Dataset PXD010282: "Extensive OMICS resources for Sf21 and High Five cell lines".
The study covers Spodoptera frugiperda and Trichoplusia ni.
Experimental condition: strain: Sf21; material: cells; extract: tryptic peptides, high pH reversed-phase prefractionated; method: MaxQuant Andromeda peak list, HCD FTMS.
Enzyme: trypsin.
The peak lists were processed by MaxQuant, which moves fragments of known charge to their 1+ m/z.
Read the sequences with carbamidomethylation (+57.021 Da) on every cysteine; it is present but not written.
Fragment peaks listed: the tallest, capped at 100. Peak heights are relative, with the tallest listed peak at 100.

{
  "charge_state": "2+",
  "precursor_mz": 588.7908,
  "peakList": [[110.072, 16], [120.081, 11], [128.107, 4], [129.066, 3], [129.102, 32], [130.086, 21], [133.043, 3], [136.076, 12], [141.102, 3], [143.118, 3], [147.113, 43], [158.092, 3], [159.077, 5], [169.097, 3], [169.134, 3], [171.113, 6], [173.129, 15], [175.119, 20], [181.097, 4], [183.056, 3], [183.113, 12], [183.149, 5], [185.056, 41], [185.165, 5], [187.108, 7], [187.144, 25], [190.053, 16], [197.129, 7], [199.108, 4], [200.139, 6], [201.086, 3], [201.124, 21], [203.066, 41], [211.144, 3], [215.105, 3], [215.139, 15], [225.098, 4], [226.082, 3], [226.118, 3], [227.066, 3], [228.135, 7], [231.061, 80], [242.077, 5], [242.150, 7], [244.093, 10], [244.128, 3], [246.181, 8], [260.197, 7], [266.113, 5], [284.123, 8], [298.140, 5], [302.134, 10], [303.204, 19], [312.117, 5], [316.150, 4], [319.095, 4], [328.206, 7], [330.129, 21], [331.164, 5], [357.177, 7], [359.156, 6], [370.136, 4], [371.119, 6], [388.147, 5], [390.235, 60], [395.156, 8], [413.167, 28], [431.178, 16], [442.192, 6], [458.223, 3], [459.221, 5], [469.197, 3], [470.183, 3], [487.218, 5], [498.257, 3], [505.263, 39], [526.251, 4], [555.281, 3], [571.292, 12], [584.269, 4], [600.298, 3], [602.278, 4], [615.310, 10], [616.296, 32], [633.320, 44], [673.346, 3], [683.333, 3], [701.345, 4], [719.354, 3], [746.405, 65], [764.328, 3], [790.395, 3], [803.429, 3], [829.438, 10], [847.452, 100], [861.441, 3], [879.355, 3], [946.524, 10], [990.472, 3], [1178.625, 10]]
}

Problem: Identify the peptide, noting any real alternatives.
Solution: DDVTLQDSGVK
Match probability: 0.99

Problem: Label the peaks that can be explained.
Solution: 147.113 -> y1, 246.181 -> y2, 303.204 -> y3, 390.235 -> y4, 505.263 -> y5, 633.320 -> y6, 746.405 -> y7, 847.452 -> y8, 946.524 -> y9, 231.061 -> b2, 330.129 -> b3, 431.178 -> b4, 129.102 -> y1-H2O, 130.086 -> y1-NH3, 244.128 -> y5-H2O 2+, 615.310 -> y6-H2O, 616.296 -> y6-NH3, 829.438 -> y8-H2O, 312.117 -> b3-H2O, 413.167 -> b4-H2O, 526.251 -> b5-H2O, 203.066 -> a2, 302.134 -> a3, 173.129 -> internal VT-CO, 183.113 -> internal VT-H2O, 187.108 -> internal DV-CO, 187.144 -> internal TL-CO, 197.129 -> internal TL-H2O, 201.124 -> internal VT, 215.105 -> internal DV, 215.139 -> internal TL, 242.150 -> internal LQ, 244.093 -> internal QD, 298.140 -> internal DVT-H2O, 316.150 -> internal DVT, 357.177 -> internal LQD, 359.156 -> internal DSGV, 388.147 -> internal QDSG, 458.223 -> internal TLQD

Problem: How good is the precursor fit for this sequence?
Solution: The calculated m/z is 588.7908, so the error is 0.0 ppm.

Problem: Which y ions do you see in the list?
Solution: y1, y2, y3, y4, y5, y6, y7, y8 and y9.